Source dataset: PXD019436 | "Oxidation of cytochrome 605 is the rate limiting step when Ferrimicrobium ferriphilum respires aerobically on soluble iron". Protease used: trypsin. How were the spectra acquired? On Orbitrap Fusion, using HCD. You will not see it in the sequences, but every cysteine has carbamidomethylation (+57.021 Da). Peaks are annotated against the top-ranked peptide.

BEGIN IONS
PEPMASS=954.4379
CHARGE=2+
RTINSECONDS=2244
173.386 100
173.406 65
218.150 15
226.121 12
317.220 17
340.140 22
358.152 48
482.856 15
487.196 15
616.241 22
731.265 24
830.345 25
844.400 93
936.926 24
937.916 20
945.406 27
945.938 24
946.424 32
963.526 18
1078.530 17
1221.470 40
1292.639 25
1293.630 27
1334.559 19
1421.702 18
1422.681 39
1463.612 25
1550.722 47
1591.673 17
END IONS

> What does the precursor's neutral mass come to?
Take the m/z, subtract 1.00728, multiply what remains by 2, and you get 1906.861 Da.

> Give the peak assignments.
218.150 y(2)
317.220 y(3)
963.526 y(8)
1078.530 y(9)
1292.639 y(11)
1421.702 y(12)
1550.722 y(13)
844.400 y(14)++
358.152 b(3)
487.196 b(4)
616.241 b(5)
731.265 b(6)
830.345 b(7)
1221.470 b(10)
1334.559 b(11)
1463.612 b(12)
1591.673 b(13)
340.140 b(3)-H2O
945.938 precursor-NH3++

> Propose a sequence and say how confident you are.
GYHQ[Deamidated]EDVDEFLEQVAK (confidence 0.99)

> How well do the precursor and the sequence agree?
Using the theoretical m/z of 954.4365, one obtains an error of +1.4 ppm.

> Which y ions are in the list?
y2, y3, y8, y9, y11, y12, y13 and y14.

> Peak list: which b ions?
b3, b4, b5, b6, b7, b10, b11, b12 and b13.

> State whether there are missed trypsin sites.
Count: 0.